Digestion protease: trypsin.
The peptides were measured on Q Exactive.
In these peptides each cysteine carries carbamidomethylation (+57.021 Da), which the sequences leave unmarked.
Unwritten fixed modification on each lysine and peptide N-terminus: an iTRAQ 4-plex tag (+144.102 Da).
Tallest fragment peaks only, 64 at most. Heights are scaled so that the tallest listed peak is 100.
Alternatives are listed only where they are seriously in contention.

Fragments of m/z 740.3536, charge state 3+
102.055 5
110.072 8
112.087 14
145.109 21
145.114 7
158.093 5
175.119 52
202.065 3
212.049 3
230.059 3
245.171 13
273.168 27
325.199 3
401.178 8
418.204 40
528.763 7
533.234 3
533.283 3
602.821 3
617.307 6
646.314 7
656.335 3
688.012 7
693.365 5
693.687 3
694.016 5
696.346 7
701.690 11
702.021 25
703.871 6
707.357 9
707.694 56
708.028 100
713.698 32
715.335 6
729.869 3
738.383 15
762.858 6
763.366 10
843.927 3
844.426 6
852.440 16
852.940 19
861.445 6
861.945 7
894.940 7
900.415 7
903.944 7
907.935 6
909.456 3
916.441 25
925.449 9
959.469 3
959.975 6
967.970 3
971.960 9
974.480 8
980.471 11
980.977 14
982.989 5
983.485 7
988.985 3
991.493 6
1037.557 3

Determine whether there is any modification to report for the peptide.
Yes, list phosphorylation on S12.

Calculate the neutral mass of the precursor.
Taking the proton mass 1.00728 off the m/z and then multiplying by 3 gives 2218.039 Da.

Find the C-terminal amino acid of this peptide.
Arginine (R).

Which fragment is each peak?
102.055 is immonium E; 112.087 is immonium R-NH3; 145.109 is cleaved tag; 158.093 is y1-NH3; 175.119 is y1; 245.171 is a1; 273.168 is b1; 325.199 is int PAR; 401.178 is y3-NH3; 418.204 is y3; 528.763 is y9-H3PO4²⁺; 533.234 is y4; 533.283 is b8²⁺; 602.821 is b9-NH3²⁺; 646.314 is y5; 696.346 is int PQNERA; 703.871 is b11²⁺; 707.694 is p-H3PO4³⁺; 708.028 is p-H3PO4³⁺ isotope; 715.335 is y6-H3PO4; 738.383 is b12-H3PO4²⁺; 762.858 is y13-H3PO4²⁺; 763.366 is y13-H3PO4²⁺ isotope; 852.440 is b14-H3PO4²⁺; 852.940 is b14-H3PO4²⁺ isotope; 900.415 is y8-H3PO4; 909.456 is b15-H3PO4²⁺

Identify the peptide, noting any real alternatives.
QPARPQNERANS[Phospho]LDNER
Confidence in the match: 99%

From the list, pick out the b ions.
b1, b8 and b11.

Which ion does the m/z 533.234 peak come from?
The m/z 533.234 peak is y4, meaning the last 4 residues (DNER), charge 1+.